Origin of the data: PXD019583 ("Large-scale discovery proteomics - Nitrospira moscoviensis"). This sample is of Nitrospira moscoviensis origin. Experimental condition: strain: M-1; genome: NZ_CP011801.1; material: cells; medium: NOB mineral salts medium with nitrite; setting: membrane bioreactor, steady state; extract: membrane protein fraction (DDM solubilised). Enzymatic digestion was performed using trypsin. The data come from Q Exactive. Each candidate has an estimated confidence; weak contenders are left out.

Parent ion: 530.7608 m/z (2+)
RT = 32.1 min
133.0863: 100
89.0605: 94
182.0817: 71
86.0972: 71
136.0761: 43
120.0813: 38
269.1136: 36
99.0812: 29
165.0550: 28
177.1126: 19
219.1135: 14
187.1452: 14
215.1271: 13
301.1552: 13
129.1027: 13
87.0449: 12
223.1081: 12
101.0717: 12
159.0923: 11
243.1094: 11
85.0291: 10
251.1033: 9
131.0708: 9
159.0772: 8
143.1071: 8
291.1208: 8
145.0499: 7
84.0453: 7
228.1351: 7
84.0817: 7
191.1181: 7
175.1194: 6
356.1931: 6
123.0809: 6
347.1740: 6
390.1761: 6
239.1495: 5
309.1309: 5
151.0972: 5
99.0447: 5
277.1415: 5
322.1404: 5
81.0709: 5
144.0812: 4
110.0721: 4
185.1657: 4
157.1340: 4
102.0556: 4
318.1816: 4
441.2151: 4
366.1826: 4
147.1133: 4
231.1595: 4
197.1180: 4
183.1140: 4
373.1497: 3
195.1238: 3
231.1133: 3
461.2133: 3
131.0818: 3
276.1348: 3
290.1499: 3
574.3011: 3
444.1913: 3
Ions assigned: y1 at 182.08, y2 at 269.11, b2 at 228.14, b3 at 356.19, b5 at 574.30, y2-H2O at 251.10, y3-H2O at 322.14, int AFA at 290.15, int QFA at 347.17, int FAF at 366.18, int NQF at 390.18, int NQFA at 461.21, immonium Q-NH3 at 84.05, immonium L/I at 86.10, immonium Q at 101.07, immonium F at 120.08, immonium Y at 136.08
Top hit: LNQFAFASY
Estimated probability: 98%
Chemical formula: C51H69N11O14; Calculated monoisotopic mass: 1059.5025 Da; Error: +4.2 ppm; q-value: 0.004; Source protein: Transporter (NITMOv2_1616, A0A0K2GAS0); Species: Nitrospira moscoviensis; Measured neutral mass: 1059.507 Da; Peptide ends: one end was not made by the enzyme; Order not fixed by the main ion series: L1-N2, F4-A5, F6-A7